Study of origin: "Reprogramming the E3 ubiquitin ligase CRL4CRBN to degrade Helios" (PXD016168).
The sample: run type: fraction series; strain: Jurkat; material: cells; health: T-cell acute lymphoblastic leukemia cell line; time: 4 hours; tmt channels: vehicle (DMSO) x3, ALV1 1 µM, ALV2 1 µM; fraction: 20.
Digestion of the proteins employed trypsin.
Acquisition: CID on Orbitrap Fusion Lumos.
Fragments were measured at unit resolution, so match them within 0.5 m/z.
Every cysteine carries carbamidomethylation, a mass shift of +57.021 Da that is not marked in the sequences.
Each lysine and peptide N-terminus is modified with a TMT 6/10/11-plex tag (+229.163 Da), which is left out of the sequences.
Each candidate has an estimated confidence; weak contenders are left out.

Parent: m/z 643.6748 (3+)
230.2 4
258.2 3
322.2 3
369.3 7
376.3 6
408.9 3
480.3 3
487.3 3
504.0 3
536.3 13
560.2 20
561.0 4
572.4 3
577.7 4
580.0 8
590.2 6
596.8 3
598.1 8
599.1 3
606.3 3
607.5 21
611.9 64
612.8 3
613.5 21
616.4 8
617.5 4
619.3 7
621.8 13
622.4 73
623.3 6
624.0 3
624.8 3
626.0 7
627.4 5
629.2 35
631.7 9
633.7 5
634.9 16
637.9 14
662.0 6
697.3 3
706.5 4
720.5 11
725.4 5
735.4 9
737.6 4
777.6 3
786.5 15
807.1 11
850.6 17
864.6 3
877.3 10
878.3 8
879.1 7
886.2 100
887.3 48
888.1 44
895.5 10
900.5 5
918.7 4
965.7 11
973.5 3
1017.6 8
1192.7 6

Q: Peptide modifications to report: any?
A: None.

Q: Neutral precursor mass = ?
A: 1928.003 Da, i.e. (m/z − 1.00728) × 3.

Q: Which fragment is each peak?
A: [(369.3, "b_4++"), (376.3, "y_1"), (480.3, "b_2"), (536.3, "y_2"), (596.8, "y_8++"), (598.1, "b_8++"), (607.5, "y_3"), (637.9, "precursor-H2O+++"), (662.0, "b_9++"), (697.3, "b_10++"), (720.5, "b_4-NH3"), (725.4, "y_10++"), (735.4, "y_4"), (737.6, "b_4"), (777.6, "b_11++"), (807.1, "y_11++"), (877.3, "y_5-H2O"), (895.5, "y_5"), (1192.7, "y_8")]

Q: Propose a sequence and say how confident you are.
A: SYTRPTVCQACK
ID confidence: 99%

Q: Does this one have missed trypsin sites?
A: No.

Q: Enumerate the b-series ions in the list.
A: b2, b4, b8, b9, b10 and b11.

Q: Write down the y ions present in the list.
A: y1, y2, y3, y4, y5, y8, y10 and y11.